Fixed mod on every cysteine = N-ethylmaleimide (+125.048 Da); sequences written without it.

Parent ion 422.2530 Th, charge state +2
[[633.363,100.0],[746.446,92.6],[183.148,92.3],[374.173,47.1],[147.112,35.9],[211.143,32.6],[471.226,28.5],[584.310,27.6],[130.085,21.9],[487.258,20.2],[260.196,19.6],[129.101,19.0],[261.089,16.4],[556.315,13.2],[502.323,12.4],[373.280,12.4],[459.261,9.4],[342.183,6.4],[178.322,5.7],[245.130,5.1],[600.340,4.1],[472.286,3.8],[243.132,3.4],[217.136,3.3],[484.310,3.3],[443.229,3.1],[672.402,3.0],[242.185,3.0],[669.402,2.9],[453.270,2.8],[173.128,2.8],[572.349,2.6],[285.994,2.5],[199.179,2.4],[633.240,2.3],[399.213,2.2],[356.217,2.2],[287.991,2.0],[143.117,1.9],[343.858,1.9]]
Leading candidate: PLMELIK
Est. probability: 99%
Elemental formula: C39H70N8O10S; Monoisotopic mass: 842.4936 Da; Precursor error: -2.5 ppm; Intensity explained: 92%; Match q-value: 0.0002; Residues whose order the peaks leave open: none
Peak assignments:
129.10 → y1-H2O
130.09 → y1-NH3
147.11 → y1
183.15 → a2
211.14 → b2
217.14 → int LM-CO
242.19 → y2-H2O
243.13 → int EL
245.13 → int LM
260.20 → y2
261.09 → int ME
342.18 → b3
356.22 → int ELI
373.28 → y3
374.17 → int LME
443.23 → a4
471.23 → b4
484.31 → y4-H2O
487.26 → int LMEL
502.32 → y4
556.32 → a5
584.31 → b5
633.36 → y5
746.45 → y6

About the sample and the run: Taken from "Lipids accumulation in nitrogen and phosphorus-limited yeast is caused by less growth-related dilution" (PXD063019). The study's record names Yarrowia lipolytica and Rhodotorula toruloides. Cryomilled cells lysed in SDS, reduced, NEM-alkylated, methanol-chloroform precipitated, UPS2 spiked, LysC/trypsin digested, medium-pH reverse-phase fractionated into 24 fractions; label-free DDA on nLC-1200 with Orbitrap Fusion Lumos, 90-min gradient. Sample details: strain: IFO0880; material: cells; method: label-free data-dependent acquisition, Orbitrap Fusion Lumos. Enzymatic digestion was performed using trypsin. Fragmented by HCD.